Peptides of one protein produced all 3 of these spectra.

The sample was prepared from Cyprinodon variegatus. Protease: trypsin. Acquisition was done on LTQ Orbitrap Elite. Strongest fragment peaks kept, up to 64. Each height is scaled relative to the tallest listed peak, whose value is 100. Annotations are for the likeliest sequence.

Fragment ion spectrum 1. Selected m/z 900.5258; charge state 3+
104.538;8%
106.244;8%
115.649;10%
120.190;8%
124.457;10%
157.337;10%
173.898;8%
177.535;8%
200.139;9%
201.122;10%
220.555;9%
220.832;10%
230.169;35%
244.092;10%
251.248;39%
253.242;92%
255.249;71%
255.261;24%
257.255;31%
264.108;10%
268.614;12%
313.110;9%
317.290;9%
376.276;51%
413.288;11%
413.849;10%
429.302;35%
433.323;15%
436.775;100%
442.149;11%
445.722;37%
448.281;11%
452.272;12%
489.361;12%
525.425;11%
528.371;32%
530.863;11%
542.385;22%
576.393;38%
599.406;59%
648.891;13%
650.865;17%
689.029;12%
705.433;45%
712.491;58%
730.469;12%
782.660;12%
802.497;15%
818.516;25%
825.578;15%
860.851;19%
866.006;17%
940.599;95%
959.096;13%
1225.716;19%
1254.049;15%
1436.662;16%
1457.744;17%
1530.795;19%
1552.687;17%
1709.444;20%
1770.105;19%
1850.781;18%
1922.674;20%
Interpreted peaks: [(230.17, "whole tag"), (376.28, "y1+"), (413.29, "b6++"), (429.30, "b2+"), (489.36, "y2+"), (528.37, "b3+"), (576.39, "y3+"), (599.41, "b4+"), (648.89, "b10++"), (705.43, "y4+"), (712.49, "b5+"), (818.52, "y5+"), (825.58, "b6+"), (940.60, "b7+")]
Top candidate: AK[TMT6plex]VALLDINETAGENLLESLK[TMT6plex]
Conf.: 0.99
Competing matches: -

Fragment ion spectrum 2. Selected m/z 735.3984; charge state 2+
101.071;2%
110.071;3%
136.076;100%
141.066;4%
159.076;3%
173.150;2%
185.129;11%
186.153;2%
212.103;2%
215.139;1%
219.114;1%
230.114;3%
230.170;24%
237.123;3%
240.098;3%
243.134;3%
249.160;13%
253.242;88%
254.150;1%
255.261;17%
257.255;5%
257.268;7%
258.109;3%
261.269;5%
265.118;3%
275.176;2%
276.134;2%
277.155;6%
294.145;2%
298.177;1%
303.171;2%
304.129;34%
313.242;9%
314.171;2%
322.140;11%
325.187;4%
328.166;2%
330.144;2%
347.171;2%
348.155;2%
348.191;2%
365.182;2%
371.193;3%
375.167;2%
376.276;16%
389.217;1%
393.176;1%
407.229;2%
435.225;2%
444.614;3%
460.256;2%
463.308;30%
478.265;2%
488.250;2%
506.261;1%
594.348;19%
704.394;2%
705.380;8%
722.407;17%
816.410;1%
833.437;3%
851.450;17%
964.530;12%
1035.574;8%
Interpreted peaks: [(101.07, "immonium Q"), (136.08, "immonium Y"), (141.07, "b2-H2O+"), (159.08, "b2+"), (185.13, "internal IA"), (215.14, "internal LE-CO"), (230.11, "internal EQ-CO"), (230.17, "whole tag"), (237.12, "internal TY-CO"), (240.10, "internal EQ-H2O"), (243.13, "internal LE"), (249.16, "internal YI-CO"), (258.11, "internal EQ"), (265.12, "internal TY"), (277.16, "internal YI"), (294.15, "a3+"), (304.13, "b3-H2O+"), (314.17, "internal ALE"), (322.14, "b3+"), (348.19, "internal YIA"), (371.19, "internal LEQ"), (376.28, "y1+"), (407.23, "a4+"), (435.23, "b4+"), (463.31, "y2+"), (478.27, "a5+"), (488.25, "b5-H2O+"), (506.26, "b5+"), (594.35, "y3+"), (704.39, "y4-H2O+"), (705.38, "y4-NH3+"), (722.41, "y4+"), (833.44, "y5-H2O+"), (851.45, "y5+"), (964.53, "y6+"), (1035.57, "y7+")]
Top candidate: GTYIALEQMSK[TMT6plex]
Conf.: 0.99
Competing matches: -

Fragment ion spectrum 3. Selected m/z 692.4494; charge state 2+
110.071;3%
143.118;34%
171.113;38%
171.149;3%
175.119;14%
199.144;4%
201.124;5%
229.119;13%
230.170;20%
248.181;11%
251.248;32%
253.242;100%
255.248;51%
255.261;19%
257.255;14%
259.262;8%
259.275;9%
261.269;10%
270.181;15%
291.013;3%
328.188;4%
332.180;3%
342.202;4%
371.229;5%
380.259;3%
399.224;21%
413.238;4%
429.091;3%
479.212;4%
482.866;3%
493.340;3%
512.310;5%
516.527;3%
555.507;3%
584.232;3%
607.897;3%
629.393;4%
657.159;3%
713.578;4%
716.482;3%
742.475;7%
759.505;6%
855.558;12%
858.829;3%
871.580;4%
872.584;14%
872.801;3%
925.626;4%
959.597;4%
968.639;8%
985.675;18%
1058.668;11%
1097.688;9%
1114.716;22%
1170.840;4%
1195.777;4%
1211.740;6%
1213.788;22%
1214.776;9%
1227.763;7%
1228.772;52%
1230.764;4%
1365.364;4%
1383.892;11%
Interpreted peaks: [(143.12, "a2+"), (171.11, "b2+"), (175.12, "y1+"), (230.17, "whole tag"), (270.18, "b3+"), (328.19, "internal VVE"), (342.20, "internal VEI"), (371.23, "a4+"), (399.22, "b4+"), (493.34, "y6++"), (512.31, "b5+"), (629.39, "y3-NH3+"), (742.48, "y4-NH3+"), (759.51, "y4+"), (855.56, "y5-NH3+"), (872.58, "y5+"), (968.64, "y6-NH3+"), (985.68, "y6+"), (1097.69, "y7-NH3+"), (1114.72, "y7+"), (1195.78, "y8-H2O+"), (1213.79, "y8+"), (1383.89, "precursor+")]
Top candidate: AVVEILLK[TMT6plex]NR
Conf.: 0.99
Competing matches: -

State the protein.
15-hydroxyprostaglandin dehydrogenase [NAD(+)] (A0A3Q2EKM4).

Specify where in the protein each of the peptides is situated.
AVVEILLKNR (20-29), AKVALLDINETAGENLLESLK (30-50), GTYIALEQMSK (114-124).

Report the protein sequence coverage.
42 of 258 residues, which is 16%.